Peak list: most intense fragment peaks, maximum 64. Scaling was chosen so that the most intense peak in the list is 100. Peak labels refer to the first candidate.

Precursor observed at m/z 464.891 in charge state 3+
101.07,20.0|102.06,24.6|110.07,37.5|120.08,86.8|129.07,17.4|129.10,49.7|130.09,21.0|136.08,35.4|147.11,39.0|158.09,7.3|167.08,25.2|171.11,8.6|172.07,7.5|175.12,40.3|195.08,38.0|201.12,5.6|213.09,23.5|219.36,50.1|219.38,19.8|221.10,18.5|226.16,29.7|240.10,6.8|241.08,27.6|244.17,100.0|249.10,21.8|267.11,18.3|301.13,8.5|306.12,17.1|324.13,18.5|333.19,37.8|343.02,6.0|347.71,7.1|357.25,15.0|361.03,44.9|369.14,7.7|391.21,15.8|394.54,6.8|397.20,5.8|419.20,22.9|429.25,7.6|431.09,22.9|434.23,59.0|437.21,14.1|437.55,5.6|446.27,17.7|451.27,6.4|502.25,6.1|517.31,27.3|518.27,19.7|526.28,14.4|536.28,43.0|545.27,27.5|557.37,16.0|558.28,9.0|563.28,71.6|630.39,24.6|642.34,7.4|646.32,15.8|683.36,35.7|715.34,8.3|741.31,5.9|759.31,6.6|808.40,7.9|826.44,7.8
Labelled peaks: y1 at 175.12, y3 at 333.19, y4 at 434.23, y5 at 563.28, b2 at 267.11, b3 at 324.13, b4 at 437.21, b5 at 536.28, b6 at 683.36, y1-NH3 at 158.09, y5-H2O at 545.27, y6-CH4SO at 646.32, b2-H2O at 249.10, b3-H2O at 306.12, b4-H2O at 419.20, b5-H2O at 518.27, a1 at 102.06, internal GL at 171.11, imm H at 110.07, imm F at 120.08
Peptide candidates: {"EHGLVFM(ox)ETSAR": "99%"}
Modifications: oxidation on M7; Calculated monoisotopic mass: 1391.6503 Da; Matched intensity: 42%; Protein: Ras-related protein Rab-2 (Rab2, O18333); Order taken from the database: E1-H2, S10-A11

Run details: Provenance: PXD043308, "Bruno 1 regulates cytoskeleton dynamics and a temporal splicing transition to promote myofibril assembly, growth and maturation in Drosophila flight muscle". organism=Drosophila melanogaster. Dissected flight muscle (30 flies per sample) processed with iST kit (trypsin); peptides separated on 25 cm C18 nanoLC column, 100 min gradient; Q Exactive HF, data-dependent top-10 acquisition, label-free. Sample conditions: material: flight muscle. Proteolysis: trypsin. For these measurements the instrument was Q Exactive HF and fragmentation was done by HCD.